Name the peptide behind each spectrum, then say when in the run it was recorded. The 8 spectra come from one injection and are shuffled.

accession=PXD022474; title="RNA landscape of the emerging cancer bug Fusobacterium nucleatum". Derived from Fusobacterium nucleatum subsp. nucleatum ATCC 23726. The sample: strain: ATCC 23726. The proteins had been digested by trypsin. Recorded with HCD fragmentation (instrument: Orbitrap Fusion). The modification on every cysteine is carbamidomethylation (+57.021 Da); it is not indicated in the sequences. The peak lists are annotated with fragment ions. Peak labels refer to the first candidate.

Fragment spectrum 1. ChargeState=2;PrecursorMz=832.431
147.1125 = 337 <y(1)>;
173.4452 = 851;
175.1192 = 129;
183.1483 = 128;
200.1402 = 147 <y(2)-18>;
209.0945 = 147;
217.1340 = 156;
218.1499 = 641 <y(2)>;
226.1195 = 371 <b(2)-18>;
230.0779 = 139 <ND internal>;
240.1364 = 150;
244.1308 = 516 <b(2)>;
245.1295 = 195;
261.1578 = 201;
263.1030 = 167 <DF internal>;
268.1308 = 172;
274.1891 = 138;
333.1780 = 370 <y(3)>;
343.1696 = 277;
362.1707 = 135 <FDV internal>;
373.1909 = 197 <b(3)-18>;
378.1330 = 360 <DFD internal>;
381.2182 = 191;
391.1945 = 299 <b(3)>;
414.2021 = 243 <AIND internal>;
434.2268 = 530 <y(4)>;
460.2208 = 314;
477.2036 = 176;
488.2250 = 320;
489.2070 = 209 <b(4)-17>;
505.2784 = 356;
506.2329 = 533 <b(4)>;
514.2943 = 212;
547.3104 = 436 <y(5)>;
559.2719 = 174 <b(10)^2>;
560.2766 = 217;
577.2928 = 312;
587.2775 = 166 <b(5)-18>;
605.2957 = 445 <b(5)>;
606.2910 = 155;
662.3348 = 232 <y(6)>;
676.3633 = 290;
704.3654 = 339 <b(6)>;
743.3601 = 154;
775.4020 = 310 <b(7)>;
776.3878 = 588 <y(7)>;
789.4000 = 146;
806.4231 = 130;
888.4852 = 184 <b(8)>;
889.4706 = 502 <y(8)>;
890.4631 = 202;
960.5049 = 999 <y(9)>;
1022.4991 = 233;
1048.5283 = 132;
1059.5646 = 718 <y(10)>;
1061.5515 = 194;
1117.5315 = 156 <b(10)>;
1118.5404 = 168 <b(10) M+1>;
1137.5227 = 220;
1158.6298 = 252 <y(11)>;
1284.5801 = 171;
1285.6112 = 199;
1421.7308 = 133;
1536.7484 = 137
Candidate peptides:
- KDFDVVAINDLTDAK - 99%
RT (min): 29.7

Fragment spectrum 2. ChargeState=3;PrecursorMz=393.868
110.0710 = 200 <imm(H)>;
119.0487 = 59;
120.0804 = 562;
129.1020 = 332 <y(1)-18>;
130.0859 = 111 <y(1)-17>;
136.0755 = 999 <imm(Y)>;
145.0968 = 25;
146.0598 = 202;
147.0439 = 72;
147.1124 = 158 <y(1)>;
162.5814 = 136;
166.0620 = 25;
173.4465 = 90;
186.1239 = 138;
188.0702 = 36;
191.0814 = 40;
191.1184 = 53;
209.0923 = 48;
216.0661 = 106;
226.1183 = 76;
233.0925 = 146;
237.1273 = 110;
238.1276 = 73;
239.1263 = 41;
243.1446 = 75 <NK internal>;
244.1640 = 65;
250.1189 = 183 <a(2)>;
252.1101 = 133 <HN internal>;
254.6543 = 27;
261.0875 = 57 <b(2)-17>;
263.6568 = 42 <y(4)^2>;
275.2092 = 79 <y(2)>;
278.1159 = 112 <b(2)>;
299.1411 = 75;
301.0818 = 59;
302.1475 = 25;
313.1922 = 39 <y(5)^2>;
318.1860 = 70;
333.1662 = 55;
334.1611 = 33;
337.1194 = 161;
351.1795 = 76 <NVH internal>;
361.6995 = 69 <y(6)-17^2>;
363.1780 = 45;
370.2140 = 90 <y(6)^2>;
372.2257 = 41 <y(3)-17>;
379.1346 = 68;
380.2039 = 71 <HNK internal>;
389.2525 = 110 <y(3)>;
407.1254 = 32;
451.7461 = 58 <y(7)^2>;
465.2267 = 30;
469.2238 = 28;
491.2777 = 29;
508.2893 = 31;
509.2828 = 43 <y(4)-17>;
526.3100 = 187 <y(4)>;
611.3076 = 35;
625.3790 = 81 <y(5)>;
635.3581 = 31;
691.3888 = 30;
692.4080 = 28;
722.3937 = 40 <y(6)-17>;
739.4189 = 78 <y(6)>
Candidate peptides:
- NYYNVHNKK - 99%
RT (min): 15.0

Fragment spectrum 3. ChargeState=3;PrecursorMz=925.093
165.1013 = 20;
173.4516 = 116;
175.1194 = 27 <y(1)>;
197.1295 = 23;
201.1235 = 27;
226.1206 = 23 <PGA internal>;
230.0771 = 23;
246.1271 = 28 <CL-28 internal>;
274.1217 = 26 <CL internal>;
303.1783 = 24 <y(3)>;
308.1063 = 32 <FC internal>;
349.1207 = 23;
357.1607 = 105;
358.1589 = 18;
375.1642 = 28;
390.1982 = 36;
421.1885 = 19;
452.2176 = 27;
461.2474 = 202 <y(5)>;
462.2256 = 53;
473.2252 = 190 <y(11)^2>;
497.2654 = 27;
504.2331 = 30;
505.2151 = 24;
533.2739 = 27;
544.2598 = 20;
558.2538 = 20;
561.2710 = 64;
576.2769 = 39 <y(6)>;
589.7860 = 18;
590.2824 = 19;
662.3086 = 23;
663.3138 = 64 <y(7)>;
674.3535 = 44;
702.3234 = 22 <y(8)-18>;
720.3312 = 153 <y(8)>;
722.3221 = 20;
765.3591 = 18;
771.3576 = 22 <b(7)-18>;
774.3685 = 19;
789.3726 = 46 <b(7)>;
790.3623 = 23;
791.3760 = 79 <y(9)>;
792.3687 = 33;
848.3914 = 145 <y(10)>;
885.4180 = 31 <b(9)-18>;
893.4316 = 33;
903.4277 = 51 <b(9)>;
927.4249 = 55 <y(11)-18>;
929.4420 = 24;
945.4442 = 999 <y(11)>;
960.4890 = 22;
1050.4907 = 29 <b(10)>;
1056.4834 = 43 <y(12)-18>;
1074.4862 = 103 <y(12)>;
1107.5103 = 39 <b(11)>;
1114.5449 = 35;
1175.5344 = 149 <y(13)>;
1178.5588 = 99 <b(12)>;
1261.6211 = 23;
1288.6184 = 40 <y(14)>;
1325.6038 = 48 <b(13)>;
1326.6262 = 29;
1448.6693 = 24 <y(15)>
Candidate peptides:
- MCDLVLGGGFGAFCLTEPGAGSDASAGR - 90%
RT (min): 33.1

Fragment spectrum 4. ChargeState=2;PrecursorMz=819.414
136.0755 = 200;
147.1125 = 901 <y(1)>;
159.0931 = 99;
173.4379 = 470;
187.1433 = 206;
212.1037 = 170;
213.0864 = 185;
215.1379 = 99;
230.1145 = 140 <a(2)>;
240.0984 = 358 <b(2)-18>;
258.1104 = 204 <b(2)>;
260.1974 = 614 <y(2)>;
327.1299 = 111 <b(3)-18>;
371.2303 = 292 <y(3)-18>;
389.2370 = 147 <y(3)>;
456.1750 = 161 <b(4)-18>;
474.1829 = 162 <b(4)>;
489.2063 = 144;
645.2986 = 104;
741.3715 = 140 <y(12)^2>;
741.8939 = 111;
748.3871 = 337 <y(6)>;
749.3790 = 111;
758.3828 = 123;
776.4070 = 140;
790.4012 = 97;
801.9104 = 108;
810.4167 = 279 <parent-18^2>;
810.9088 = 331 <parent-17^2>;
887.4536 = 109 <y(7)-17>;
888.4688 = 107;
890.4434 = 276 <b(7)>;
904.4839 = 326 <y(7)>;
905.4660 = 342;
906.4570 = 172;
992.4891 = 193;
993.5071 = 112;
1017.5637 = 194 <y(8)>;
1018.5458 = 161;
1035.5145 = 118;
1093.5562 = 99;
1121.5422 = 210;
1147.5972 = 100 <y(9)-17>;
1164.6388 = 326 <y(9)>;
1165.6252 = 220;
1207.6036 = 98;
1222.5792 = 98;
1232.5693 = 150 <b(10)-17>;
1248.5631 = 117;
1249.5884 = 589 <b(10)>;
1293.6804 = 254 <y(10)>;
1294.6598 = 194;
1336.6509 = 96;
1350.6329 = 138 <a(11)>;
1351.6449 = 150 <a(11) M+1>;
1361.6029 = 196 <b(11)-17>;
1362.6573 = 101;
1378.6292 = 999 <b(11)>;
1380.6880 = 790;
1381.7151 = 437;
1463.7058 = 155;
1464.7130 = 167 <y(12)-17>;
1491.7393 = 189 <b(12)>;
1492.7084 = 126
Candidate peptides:
- (+42.01)-NTSEFIRPFDEIK - 90%
RT (min): 32.2

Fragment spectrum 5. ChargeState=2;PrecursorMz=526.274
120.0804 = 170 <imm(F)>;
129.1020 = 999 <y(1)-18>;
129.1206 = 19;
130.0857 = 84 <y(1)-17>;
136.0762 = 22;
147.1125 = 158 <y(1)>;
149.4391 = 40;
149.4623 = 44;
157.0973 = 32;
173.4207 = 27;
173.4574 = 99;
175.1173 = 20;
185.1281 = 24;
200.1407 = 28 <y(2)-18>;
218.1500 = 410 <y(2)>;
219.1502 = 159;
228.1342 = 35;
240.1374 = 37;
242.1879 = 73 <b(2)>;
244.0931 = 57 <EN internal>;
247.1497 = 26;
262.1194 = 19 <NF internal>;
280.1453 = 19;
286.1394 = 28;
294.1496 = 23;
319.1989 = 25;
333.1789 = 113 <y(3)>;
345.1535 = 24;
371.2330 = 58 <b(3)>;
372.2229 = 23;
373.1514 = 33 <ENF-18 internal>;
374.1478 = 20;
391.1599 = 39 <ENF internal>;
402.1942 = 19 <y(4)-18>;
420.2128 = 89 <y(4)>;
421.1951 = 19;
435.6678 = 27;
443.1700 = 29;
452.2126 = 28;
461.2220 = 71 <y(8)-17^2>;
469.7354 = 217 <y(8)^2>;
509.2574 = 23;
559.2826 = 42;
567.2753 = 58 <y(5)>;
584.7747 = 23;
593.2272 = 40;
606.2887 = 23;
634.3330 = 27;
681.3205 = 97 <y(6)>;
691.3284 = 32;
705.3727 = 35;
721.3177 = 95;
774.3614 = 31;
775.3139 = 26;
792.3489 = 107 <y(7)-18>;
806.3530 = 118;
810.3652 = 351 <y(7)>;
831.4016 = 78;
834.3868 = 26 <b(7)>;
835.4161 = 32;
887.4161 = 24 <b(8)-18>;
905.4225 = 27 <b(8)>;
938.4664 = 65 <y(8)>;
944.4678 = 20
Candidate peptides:
- IKENFSN(+0.98)AK - 99%
RT (min): 18.1

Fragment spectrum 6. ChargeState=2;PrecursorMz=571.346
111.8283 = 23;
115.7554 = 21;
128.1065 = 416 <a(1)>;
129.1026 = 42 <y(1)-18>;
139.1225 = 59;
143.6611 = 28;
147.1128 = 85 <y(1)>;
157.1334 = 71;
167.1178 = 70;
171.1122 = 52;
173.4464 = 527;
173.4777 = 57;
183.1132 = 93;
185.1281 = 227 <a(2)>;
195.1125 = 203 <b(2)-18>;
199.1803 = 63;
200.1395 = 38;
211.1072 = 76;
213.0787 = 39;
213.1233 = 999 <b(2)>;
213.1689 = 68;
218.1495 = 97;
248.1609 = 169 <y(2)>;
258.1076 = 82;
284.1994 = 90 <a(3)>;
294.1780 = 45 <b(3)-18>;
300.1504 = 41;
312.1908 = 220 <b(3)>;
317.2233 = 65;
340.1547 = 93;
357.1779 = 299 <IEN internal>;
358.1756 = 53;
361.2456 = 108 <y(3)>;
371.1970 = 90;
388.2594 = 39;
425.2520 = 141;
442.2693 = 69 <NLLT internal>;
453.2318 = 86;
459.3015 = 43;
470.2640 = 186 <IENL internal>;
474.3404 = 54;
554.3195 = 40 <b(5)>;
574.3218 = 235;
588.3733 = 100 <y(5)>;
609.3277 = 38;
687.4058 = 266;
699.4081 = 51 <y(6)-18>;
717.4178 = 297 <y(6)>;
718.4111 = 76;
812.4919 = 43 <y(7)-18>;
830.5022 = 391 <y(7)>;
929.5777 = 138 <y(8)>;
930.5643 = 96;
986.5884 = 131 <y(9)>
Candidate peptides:
- (+42.01)-IGVIENLLTK - 85%
RT (min): 38.3

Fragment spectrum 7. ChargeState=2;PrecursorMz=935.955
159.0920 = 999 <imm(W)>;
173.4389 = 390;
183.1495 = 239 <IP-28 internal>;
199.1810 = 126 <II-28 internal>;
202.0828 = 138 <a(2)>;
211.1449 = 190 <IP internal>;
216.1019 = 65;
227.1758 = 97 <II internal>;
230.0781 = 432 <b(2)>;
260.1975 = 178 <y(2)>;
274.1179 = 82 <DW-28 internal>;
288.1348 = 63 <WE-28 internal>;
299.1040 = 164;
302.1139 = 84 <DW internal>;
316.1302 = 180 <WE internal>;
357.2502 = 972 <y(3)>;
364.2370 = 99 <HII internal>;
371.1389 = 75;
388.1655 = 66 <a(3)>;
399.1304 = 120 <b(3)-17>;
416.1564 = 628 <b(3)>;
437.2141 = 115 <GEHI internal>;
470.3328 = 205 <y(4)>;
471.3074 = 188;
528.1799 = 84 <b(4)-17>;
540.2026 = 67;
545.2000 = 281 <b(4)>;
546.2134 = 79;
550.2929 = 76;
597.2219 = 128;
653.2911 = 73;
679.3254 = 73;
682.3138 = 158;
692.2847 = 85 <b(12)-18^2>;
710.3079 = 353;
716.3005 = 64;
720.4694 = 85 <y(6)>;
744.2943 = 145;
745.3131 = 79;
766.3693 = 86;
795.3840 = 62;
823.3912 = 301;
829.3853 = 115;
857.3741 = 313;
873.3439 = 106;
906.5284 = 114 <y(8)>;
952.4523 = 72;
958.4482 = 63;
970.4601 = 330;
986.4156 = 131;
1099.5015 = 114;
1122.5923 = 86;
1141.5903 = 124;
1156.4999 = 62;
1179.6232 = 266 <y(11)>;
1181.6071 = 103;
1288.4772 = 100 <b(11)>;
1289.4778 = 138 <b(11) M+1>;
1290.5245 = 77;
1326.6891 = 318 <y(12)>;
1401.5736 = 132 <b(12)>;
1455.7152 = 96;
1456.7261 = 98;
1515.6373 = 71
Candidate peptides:
- NDWEFGSEGEHIIPLK - 99%
RT (min): 30.7

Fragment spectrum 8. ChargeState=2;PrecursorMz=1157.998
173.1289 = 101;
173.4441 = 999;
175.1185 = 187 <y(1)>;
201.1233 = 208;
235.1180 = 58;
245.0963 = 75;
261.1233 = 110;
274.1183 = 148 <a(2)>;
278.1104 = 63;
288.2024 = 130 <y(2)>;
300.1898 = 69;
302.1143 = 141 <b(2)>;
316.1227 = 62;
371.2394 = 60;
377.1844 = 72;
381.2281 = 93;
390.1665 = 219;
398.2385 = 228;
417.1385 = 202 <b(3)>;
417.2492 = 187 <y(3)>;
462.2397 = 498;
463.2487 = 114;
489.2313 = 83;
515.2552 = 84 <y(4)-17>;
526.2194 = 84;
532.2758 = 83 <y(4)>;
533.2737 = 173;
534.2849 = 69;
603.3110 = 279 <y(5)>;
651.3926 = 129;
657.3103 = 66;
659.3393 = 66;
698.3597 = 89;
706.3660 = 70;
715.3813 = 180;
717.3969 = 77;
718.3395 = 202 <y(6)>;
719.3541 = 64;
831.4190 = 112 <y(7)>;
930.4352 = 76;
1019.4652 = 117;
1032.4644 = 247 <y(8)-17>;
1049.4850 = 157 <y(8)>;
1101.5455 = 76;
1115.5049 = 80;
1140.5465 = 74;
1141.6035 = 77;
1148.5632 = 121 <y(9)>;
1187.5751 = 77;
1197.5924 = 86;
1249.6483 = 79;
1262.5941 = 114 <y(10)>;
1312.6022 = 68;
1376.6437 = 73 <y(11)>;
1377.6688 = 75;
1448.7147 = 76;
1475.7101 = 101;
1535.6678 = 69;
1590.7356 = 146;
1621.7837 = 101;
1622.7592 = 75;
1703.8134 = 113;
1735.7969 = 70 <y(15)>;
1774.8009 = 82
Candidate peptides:
- DWDYNSGTNNVW(+31.99)LDADELR - 90%
RT (min): 32.6